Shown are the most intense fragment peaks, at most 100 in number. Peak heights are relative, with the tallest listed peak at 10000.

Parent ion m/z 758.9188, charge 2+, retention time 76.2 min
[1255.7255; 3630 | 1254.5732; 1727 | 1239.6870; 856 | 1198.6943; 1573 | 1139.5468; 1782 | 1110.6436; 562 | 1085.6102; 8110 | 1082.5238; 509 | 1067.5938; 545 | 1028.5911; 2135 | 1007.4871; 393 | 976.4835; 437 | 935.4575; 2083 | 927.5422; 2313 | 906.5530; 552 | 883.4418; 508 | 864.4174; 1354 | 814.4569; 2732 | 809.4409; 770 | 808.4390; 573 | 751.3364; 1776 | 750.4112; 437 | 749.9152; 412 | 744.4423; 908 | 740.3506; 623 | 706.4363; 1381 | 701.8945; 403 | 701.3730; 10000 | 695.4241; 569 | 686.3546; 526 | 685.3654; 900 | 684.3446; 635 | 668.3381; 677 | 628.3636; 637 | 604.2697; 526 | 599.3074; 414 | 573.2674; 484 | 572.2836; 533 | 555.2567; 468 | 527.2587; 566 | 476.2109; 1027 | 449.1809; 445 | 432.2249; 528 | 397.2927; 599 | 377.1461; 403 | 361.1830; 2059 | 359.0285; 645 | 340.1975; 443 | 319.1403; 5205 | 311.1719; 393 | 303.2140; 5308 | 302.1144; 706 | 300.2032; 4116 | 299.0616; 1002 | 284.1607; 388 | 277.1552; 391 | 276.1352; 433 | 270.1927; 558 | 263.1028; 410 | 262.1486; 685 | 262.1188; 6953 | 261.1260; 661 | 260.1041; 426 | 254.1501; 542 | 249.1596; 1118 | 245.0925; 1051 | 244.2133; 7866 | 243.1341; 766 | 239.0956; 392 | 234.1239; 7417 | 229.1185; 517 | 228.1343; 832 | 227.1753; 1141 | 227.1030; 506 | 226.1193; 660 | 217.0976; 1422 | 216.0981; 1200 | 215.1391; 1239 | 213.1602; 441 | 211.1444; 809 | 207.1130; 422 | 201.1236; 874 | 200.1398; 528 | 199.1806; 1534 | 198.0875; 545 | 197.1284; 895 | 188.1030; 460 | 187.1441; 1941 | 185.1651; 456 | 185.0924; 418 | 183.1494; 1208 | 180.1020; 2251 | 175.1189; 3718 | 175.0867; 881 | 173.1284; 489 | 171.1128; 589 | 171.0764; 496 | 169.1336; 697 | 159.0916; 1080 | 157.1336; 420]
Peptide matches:
* NFGLGTLIPWDKR (0.99)
Molecular formula: C71H109N19O18; Calculated mass: 1515.8198 Da; Precursor error: +2.1 ppm; Bond coverage: 10 of 12; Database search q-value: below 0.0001; Protein match: leucine--tRNA ligase (EHI_161970, C4M6P0); Residues: 584-596; Protein's organism: Entamoeba histolytica; Residues the ladder does not order: P9-D11
Annotated peaks: [(175.1189, "y1 +R"), (303.2140, "y2 +K"), (701.3730, "y5 +PWD"), (814.4569, "y6 +I"), (927.5422, "y7 +L"), (1028.5911, "y8 +T"), (1085.6102, "y9 +G"), (1198.6943, "y10 +L"), (1255.7255, "y11 +G"), (628.3636, "y11(2+)"), (701.8945, "y12(2+) +F"), (262.1188, "b2 +NF"), (319.1403, "b3 +G"), (432.2249, "b4 +L"), (684.3446, "y5-NH3"), (1067.5938, "y9-H2O"), (245.0925, "b2-NH3"), (302.1144, "b3-NH3"), (572.2836, "b6-H2O"), (573.2674, "b6-NH3"), (685.3654, "b7-H2O"), (686.3546, "b7-NH3"), (234.1239, "a2"), (749.9152, "p-H2O(2+)"), (750.4112, "p-NH3(2+)"), (171.1128, "internal-GL"), (183.1494, "internal-IP-CO"), (187.1441, "internal-TL-CO"), (197.1284, "internal-TL-H2O"), (199.1806, "internal-LI-CO"), (211.1444, "internal-IP"), (215.1391, "internal-TL"), (227.1753, "internal-LI"), (228.1343, "internal-GLG"), (527.2587, "internal-PWDK"), (159.0916, "Imm-W")]

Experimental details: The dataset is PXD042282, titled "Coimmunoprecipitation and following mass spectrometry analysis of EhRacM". Sample source (organism): Entamoeba histolytica HM-1:IMSS. Recorded for this sample: strain: HM-1:IMSS; material: trophozoites; genotype: empty vector (pEhEx-HA mock); treatment: DSP crosslinking; medium: BIS medium; extract: anti-HA co-immunoprecipitation eluate. Proteins were proteolysed with trypsin. Data acquired on Orbitrap Fusion Lumos.